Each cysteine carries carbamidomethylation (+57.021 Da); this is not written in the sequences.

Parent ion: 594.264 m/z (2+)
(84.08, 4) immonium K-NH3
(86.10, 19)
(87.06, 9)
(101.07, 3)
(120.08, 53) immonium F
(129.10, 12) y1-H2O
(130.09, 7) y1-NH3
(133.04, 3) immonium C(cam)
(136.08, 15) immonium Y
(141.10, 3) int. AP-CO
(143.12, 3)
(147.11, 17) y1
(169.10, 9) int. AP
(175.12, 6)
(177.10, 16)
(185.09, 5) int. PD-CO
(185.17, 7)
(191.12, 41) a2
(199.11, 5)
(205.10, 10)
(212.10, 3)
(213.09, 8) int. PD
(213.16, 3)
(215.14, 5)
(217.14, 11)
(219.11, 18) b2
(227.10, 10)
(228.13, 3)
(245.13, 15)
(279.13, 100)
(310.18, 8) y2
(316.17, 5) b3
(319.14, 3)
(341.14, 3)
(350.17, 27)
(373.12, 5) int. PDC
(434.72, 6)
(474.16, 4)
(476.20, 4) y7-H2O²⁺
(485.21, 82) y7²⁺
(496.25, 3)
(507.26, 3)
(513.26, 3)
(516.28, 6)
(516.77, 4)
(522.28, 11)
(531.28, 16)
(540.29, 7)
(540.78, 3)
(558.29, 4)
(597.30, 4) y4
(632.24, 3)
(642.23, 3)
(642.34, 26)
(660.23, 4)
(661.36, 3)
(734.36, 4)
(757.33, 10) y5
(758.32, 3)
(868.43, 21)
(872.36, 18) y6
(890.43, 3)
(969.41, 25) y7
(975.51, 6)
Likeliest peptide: FAPDCTWYK (very high)
Molecular formula: C56H74N12O15S
Calculated mass: 1186.5117 Da
Intensity explained: 47%
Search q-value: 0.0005
Protein's organism: Psylliodes chrysocephalus
Observed mass: 1186.513 Da
Order not fixed by the main ion series: F1-A2, T6-W7

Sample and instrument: Biological source: Psylliodes chrysocephalus. Sample details: material: whole body, adult females (pool of 4). enzyme=trypsin. Which instrument and fragmentation? Q Exactive and HCD.